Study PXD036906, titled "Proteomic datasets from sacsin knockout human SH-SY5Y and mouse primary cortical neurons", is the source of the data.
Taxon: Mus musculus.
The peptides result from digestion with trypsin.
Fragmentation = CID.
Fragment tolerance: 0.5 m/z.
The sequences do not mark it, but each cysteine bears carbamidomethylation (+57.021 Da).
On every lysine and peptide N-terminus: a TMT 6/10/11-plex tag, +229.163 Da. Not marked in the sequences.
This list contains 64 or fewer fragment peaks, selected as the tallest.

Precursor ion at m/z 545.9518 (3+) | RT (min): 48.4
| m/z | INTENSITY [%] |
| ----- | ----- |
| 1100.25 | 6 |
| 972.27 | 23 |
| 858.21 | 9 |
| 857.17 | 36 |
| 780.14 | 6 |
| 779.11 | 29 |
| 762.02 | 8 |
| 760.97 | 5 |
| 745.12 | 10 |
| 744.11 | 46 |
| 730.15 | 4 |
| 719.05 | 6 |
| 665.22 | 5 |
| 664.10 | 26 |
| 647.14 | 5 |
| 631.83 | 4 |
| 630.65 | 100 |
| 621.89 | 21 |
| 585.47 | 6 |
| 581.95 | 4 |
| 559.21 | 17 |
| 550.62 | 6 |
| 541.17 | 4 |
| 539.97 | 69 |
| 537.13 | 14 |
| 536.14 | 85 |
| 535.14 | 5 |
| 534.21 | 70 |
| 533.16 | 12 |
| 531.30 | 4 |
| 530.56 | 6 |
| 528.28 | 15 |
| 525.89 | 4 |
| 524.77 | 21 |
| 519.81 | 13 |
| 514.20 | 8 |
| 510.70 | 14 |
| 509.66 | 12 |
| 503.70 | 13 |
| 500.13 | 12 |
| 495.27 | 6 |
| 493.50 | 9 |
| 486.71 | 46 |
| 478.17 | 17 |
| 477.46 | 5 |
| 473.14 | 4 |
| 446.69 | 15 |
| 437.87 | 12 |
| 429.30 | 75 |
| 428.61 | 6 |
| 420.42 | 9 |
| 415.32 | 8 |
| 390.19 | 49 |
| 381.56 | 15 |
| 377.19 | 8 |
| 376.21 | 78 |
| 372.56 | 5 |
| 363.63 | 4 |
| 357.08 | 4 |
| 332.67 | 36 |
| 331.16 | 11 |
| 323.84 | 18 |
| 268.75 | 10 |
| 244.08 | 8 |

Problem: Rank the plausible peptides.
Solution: TPDSNLDQCK
Probability: 99%

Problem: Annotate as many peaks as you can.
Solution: 268.75 y2++, 331.16 b1, 332.67 y3++, 363.63 b5-H2O++, 372.56 b5++, 376.21 y1, 377.19 y1 isotope, 390.19 y4++, 429.30 b6++, 446.69 y5++, 486.71 b7++, 503.70 y6++, 536.14 y2, 537.13 y2 isotope, 539.97 precursor-H2O+++, 550.62 b8++, 630.65 b9++, 647.14 y3-NH3, 664.10 y3, 665.22 y3 isotope, 744.11 b5, 745.12 b5 isotope, 779.11 y4, 780.14 y4 isotope, 857.17 b6, 858.21 b6 isotope, 972.27 b7, 1100.25 b8

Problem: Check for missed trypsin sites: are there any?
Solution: Missed cleavages: none.